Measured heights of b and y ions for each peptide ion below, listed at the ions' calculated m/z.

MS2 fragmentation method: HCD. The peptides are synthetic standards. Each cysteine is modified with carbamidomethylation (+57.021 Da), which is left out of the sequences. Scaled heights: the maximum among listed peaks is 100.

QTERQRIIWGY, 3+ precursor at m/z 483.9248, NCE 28
m/z 182.0812 (40) "y1",
m/z 230.1135 (1) "b2",
m/z 239.1026 (19) "y2",
m/z 400.2121 (5) "b6^2",
m/z 425.1819 (3) "y3",
m/z 456.7541 (4) "b7^2",
m/z 468.2585 (1) "y7^2",
m/z 513.2961 (18) "b8^2",
m/z 546.3091 (1) "y8^2",
m/z 606.3358 (33) "b9^2",
m/z 610.8304 (4) "y9^2",
m/z 634.8466 (100) "b10^2",
m/z 661.3542 (10) "y10^2",
m/z 935.5098 (1) "y7"

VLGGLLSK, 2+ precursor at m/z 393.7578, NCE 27
m/z 147.1128 (5) "y1",
m/z 213.1598 (15) "b2",
m/z 234.1448 (10) "y2",
m/z 327.2027 (1) "b4",
m/z 344.2236 (4) "y7^2",
m/z 347.2289 (6) "y3",
m/z 460.3130 (1) "y4",
m/z 517.3344 (2) "y5",
m/z 574.3559 (100) "y6",
m/z 687.4399 (34) "y7"

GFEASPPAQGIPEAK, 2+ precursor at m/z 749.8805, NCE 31
m/z 147.1128 (16) "y1",
m/z 205.0972 (34) "b2",
m/z 218.1499 (19) "y2",
m/z 334.1397 (26) "b3",
m/z 405.1768 (9) "b4",
m/z 407.2269 (2) "y8^2",
m/z 444.2453 (63) "y4",
m/z 455.7533 (9) "y9^2",
m/z 492.2089 (11) "b5",
m/z 504.2797 (95) "y10^2",
m/z 614.3508 (8) "y6",
m/z 686.3144 (4) "b7",
m/z 742.4094 (6) "y7",
m/z 813.4465 (7) "y8",
m/z 910.4993 (19) "y9",
m/z 1007.5520 (100) "y10",
m/z 1055.5156 (6) "b11",
m/z 1094.5841 (19) "y11",
m/z 1165.6212 (8) "y12"

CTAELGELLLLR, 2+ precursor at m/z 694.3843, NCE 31
m/z 175.1190 (9) "y1",
m/z 262.0856 (31) "b2",
m/z 288.2030 (8) "y2",
m/z 333.1227 (23) "b3",
m/z 401.2871 (10) "y3",
m/z 462.1653 (23) "b4",
m/z 514.3712 (9) "y4",
m/z 575.2494 (3) "b5",
m/z 627.4552 (17) "y5",
m/z 632.2708 (1) "b6",
m/z 756.4978 (10) "y6",
m/z 761.3134 (1) "b7",
m/z 813.5193 (100) "y7",
m/z 926.6033 (59) "y8",
m/z 987.4816 (1) "b9",
m/z 1055.6459 (38) "y9",
m/z 1126.6830 (58) "y10",
m/z 1227.7307 (7) "y11"

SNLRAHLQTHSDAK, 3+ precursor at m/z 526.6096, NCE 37
m/z 147.1128 (55) "y1",
m/z 202.0822 (18) "b2",
m/z 218.1499 (100) "y2",
m/z 315.1663 (8) "b3",
m/z 333.1768 (7) "y3",
m/z 340.1854 (36) "b6^2",
m/z 396.7274 (11) "b7^2",
m/z 420.2089 (20) "y4",
m/z 460.7567 (22) "b8^2",
m/z 471.2674 (16) "b4",
m/z 511.2805 (7) "b9^2",
m/z 542.3045 (15) "b5",
m/z 557.2678 (17) "y5",
m/z 579.8100 (5) "b10^2",
m/z 623.3260 (9) "b11^2",
m/z 658.3155 (31) "y6",
m/z 679.3634 (95) "b6",
m/z 680.8395 (50) "b12^2",
m/z 716.3580 (8) "b13^2",
m/z 786.3741 (14) "y7",
m/z 792.4475 (25) "b7",
m/z 920.5061 (25) "b8",
m/z 1021.5538 (15) "b9"

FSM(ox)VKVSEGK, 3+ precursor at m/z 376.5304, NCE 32
m/z 147.1128 (72) "y1",
m/z 204.1343 (81) "y2",
m/z 373.7240 (14) "y7^2",
m/z 420.2089 (50) "y4",
m/z 447.2417 (30) "y8^2",
m/z 490.7577 (100) "y9^2",
m/z 519.2773 (49) "y5",
m/z 647.3723 (38) "y6",
m/z 746.4407 (34) "y7"

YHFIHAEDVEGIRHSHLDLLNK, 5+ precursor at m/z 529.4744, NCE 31
m/z 147.1128 (53) "y1",
m/z 244.1656 (12) "y4^2",
m/z 261.1557 (47) "y2",
m/z 301.1295 (100) "b2",
m/z 349.6741 (38) "b5^2",
m/z 358.2211 (6) "y6^2",
m/z 374.2398 (17) "y3",
m/z 385.1927 (11) "b6^2",
m/z 448.1979 (31) "b3",
m/z 468.2686 (38) "y12^3",
m/z 487.3239 (21) "y4",
m/z 507.2274 (22) "b8^2",
m/z 511.2828 (31) "y13^3",
m/z 544.3057 (27) "y14^3",
m/z 561.2820 (31) "b4",
m/z 582.6479 (17) "y15^3",
m/z 597.9569 (10) "b15^3",
m/z 602.3508 (67) "y5",
m/z 625.6622 (29) "y16^3",
m/z 643.6432 (16) "b16^3",
m/z 649.3412 (49) "y17^3",
m/z 681.3379 (13) "b17^3",
m/z 695.0275 (18) "y18^3",
m/z 701.8993 (16) "y12^2",
m/z 715.4349 (31) "y6",
m/z 719.6802 (49) "b18^3",
m/z 766.4206 (18) "y13^2",
m/z 873.4683 (21) "y15^2"

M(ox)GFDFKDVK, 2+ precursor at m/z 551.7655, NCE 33
m/z 147.1128 (43) "y1",
m/z 205.0641 (18) "b2",
m/z 246.1812 (100) "y2",
m/z 318.6894 (1) "y5^2",
m/z 352.1326 (14) "b3",
m/z 361.2082 (12) "y3",
m/z 376.2029 (1) "y6^2",
m/z 429.1786 (2) "b7^2",
m/z 449.7371 (4) "y7^2",
m/z 467.1595 (11) "b4",
m/z 478.2478 (3) "y8^2",
m/z 489.3031 (8) "y4",
m/z 614.2279 (3) "b5",
m/z 636.3715 (16) "y5",
m/z 742.3229 (2) "b6",
m/z 751.3985 (25) "y6",
m/z 857.3498 (36) "b7",
m/z 898.4669 (12) "y7",
m/z 955.4883 (16) "y8"

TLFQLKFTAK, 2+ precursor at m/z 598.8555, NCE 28
m/z 147.1128 (30) "y1",
m/z 215.1390 (41) "b2",
m/z 218.1499 (7) "y2",
m/z 319.1976 (5) "y3",
m/z 362.2074 (4) "b3",
m/z 418.2554 (4) "y7^2",
m/z 466.2660 (14) "y4",
m/z 490.2660 (7) "b4",
m/z 491.7896 (100) "y8^2",
m/z 548.3317 (21) "y9^2",
m/z 594.3610 (19) "y5",
m/z 603.3501 (4) "b5",
m/z 707.4450 (27) "y6",
m/z 835.5036 (34) "y7",
m/z 878.5134 (3) "b7",
m/z 979.5612 (5) "b8",
m/z 982.5720 (83) "y8",
m/z 1050.5983 (20) "b9"

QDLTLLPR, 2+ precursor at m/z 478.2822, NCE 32
m/z 175.1190 (21) "y1",
m/z 244.0928 (25) "b2",
m/z 272.1717 (66) "y2",
m/z 300.1974 (1) "y5^2",
m/z 357.1768 (10) "b3",
m/z 385.2558 (71) "y3",
m/z 458.2245 (1) "b4",
m/z 498.3398 (86) "y4",
m/z 599.3875 (100) "y5",
m/z 712.4716 (58) "y6",
m/z 827.4985 (22) "y7"